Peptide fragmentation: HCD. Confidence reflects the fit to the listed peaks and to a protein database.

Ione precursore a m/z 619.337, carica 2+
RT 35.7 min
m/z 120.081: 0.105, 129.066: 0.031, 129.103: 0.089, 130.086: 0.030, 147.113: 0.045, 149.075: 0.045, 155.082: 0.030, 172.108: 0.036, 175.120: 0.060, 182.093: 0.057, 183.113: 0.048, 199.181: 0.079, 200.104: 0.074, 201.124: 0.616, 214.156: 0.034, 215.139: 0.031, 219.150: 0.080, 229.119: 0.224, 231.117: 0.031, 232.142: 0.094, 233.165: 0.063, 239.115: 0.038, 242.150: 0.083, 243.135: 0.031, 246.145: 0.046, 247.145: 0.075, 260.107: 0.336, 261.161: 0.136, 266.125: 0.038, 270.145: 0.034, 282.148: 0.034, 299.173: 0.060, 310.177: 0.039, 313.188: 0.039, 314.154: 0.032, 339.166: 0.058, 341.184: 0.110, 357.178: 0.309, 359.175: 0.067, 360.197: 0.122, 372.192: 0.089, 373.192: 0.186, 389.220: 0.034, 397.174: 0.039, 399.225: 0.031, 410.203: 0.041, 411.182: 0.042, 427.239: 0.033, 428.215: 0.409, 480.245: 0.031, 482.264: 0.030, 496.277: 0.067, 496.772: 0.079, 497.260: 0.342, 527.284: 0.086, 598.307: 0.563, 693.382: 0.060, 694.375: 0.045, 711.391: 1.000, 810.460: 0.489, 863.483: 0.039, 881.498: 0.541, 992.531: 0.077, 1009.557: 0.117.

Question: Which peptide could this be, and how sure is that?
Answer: DLQAVLTHQGR
Confidence in the match: confident

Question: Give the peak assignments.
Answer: {"y1 +R": 175.120, "y2 +G": 232.142, "y3 +Q": 360.197, "y4 +H": 497.260, "y5 +T": 598.307, "y6 +L": 711.391, "y7 +V": 810.460, "y8 +A": 881.498, "y9 +Q": 1009.557, "b2 +DL": 229.119, "b3 +Q": 357.178, "b4 +A": 428.215, "b5 +V": 527.284, "y6-H2O": 693.382, "y8-H2O": 863.483, "y9-NH3": 992.531, "y9-H2O²⁺": 496.277, "y9-NH3²⁺": 496.772, "b3-H2O": 339.166, "b4-H2O": 410.203, "a2": 201.124, "int QA-CO": 172.108, "int QA": 200.104, "int LQ-CO": 214.156, "int LT": 215.139, "int TH": 239.115, "int LQ": 242.150, "int HQ": 266.125, "int QAV": 299.173, "int LQA": 313.188}